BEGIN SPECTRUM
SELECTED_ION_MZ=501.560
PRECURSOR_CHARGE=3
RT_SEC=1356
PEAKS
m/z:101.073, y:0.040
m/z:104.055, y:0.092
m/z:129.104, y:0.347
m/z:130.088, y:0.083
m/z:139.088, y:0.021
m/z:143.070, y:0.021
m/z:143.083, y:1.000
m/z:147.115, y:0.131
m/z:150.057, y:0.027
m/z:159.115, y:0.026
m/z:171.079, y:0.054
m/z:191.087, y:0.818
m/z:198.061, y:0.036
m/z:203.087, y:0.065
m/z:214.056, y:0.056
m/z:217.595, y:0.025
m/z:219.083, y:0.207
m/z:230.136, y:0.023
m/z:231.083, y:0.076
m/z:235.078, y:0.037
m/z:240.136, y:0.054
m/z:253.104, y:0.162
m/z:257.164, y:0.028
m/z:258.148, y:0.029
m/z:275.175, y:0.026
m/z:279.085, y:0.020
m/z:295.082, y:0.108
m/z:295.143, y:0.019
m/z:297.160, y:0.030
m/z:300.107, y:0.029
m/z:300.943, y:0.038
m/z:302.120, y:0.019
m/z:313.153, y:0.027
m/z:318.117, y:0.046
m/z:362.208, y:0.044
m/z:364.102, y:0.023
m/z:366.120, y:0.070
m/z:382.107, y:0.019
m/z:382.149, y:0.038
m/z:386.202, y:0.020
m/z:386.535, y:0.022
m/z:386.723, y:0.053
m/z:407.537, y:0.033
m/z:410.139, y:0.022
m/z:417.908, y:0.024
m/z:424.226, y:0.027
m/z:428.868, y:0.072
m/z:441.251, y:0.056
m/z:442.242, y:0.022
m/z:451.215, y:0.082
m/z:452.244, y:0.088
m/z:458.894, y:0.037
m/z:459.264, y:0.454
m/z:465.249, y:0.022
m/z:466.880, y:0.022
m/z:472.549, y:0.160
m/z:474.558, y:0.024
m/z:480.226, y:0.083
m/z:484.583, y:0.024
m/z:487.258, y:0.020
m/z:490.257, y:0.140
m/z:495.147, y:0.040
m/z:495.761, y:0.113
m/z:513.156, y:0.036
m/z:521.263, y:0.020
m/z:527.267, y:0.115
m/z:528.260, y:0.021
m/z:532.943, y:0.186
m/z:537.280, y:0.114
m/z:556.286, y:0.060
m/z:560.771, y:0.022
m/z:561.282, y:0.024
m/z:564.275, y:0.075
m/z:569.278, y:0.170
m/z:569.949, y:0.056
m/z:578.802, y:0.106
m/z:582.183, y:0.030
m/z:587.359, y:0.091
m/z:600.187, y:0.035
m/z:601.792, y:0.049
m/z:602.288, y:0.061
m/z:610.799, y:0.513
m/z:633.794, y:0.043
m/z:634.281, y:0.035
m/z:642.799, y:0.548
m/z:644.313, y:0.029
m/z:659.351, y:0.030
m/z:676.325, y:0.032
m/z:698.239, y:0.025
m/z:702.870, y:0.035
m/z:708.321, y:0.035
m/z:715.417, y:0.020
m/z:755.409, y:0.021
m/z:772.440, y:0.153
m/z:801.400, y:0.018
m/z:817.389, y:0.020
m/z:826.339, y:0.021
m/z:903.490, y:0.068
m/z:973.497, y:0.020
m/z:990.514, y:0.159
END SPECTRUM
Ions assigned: y1 +K = 147.115; y2 +Q = 275.175; y3 +S = 362.208; y4 +P = 459.264; y4++ = 230.136; y5 +K = 587.359; y6 +Q = 715.417; y7 +G = 772.440; y7++ = 386.723; y8 +M = 903.490; y8++ = 452.244; y9 +S = 990.514; y9++ = 495.761; y10++ +M[+15.9949] = 569.278; y11++ +M[+15.9949] = 642.799; y11+++ = 428.868; y12++ +M = 708.321; y12+++ = 472.549; b2 +SM = 219.083; b3 +M[+15.9949] = 366.120; b4 +M[+15.9949] = 513.156; b5 +S = 600.187; y1-H2O = 129.104; y1-NH3 = 130.088; y2-H2O = 257.164; y2-NH3 = 258.148; y4-H2O = 441.251; y7-NH3 = 755.409; y9-NH3 = 973.497; y10-CH4SO++ = 537.280; y10-NH3++ = 560.771; y11-CH4SO++ = 610.799; y11-H2O++ = 633.794; y11-NH3++ = 634.281; b3-CH4SO = 302.120; b4-H2O = 495.147; b5-H2O = 582.183; a2 = 191.087; prec-CH4SO+++ = 480.226; internal-M[+15.9949]S = 235.078; internal-MM[+15.9949] = 279.085; internal-M[+15.9949]M[+15.9949] = 295.082; internal-PSQ-H2O = 295.143; internal-PSQ = 313.153; Imm-Q = 101.073; Imm-M = 104.055
Top candidate: SMM[+15.9949]M[+15.9949]SMGQKPSQK
Match probability: 0.99
Intensity explained: 62% | Bonds covered: 12 of 12 | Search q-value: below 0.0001 | Observed mass: 1501.658 Da | Order not shown by the fragments: none

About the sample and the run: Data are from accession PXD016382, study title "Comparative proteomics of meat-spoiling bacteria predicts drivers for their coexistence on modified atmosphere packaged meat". Recorded for this sample: material: bacterial cells; medium: meat simulation medium; time: exponential growth phase. Digestion of the proteins employed trypsin. MS instrument: Q Exactive HF-X | fragmentation: HCD.